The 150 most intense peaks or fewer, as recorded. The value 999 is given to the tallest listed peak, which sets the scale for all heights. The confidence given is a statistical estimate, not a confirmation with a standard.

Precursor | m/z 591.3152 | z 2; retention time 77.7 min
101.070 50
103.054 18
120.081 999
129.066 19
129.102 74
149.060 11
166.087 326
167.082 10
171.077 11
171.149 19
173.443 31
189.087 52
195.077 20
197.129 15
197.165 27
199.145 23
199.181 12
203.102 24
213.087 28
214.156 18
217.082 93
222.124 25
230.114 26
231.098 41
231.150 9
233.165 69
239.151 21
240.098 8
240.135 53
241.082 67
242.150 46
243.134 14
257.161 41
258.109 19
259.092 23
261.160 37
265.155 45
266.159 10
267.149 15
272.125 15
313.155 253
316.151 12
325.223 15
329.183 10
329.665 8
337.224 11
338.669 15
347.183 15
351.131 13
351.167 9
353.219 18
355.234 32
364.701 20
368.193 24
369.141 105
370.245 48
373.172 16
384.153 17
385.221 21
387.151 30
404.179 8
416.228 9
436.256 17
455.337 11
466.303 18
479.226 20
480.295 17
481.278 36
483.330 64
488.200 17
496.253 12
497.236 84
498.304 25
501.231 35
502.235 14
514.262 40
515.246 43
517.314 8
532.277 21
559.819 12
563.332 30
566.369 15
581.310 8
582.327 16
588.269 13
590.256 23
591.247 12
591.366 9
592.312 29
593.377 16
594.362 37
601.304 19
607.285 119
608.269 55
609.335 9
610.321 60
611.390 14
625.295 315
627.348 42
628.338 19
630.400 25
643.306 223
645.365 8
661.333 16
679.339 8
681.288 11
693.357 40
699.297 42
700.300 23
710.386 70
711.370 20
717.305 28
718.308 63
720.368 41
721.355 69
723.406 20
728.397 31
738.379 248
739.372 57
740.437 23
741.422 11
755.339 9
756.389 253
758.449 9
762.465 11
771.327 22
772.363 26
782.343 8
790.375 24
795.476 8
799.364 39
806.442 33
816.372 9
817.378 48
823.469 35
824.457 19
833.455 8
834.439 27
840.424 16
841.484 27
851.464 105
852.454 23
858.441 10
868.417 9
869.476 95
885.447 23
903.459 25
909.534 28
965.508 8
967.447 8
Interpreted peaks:
* 120.081 = F immonium
* 166.087 = y(1)
* 625.295 = b(5)-H2O
* 756.389 = b(6)
* 313.155 = y(2)
* 738.379 = b(6)-H2O
* 643.306 = b(5)
* 369.141 = b(3)-H2O
* 851.464 = b(7)-H2O
* 869.476 = b(7)
* 497.236 = b(4)-H2O
* 233.165 = LF-CO internal
* 241.082 = b(2)-H2O
* 483.330 = KQIL internal
* 101.070 = Q immonium
* 370.245 = KQI internal
* 242.150 = QI internal
* 515.246 = b(4)
* 257.161 = QK internal
* 231.098 = a(2)
* 514.262 = EQKQ internal
* 261.160 = LF internal
* 355.234 = QIL internal
* 728.397 = a(6)
* 387.151 = b(3)
* 841.484 = a(7)
* 230.114 = EQ-CO internal
* 498.304 = QKQI internal
* 852.454 = b(7)-NH3
* 259.092 = b(2)
* 385.221 = QKQ internal
* 258.109 = EQ internal
* 214.156 = QI-CO internal
* 795.476 = y(6)
* 240.098 = EQ-H2O internal
Proposed peptides:
1) EEQKQILFF, 99%
Elemental formula: C56H84N12O16
Precursor mass error: +2.6 ppm
Explained intensity: 59%
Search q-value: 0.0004
Protein's organism: Homo sapiens
Stretches of unproven order: none
Probable co-eluting peptide: SEVGDTQVVVF (2+, m/z 590.30): b(2) 217.082, y(2) 265.155, b(3) 316.151, b(4) 373.172, b(5) 488.200, b(7) 717.305, b(8) 816.372

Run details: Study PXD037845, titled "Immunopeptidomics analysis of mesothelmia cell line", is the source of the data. Species of origin: Homo sapiens. These peptides were analyzed without prior protease digestion. These spectra were measured on Orbitrap Fusion.